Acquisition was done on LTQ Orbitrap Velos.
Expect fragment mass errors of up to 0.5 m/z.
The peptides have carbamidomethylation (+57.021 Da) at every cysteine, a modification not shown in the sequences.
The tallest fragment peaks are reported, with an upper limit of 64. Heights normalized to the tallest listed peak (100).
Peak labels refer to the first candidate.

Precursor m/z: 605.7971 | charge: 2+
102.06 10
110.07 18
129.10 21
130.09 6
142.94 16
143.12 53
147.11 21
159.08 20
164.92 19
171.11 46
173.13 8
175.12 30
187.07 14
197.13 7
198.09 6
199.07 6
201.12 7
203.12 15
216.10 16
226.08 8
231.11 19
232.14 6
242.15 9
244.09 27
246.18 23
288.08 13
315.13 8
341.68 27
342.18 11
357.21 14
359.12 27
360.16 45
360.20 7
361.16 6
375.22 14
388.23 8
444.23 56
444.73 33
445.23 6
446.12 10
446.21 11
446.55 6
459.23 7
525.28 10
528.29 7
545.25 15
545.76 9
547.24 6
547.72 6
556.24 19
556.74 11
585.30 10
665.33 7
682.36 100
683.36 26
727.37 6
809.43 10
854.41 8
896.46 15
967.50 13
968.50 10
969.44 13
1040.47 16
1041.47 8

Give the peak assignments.
y1 175.12 | a2 216.10 | b2-H2O 226.08 | b2 244.09 | y2 288.08 | y5++ 341.68 | b3 357.21 | y3 444.23 | prec-H3PO4++ 556.74 | y5-NH3 665.33 | y5 682.36 | y5 isotope 683.36 | y7 854.41 | y8 967.50 | y8 isotope 968.50

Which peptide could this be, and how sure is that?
{"KDIGDS[Phospho]ARLR": 0.98}

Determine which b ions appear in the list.
b2 and b3.

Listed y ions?
y1, y2, y3, y5, y7 and y8.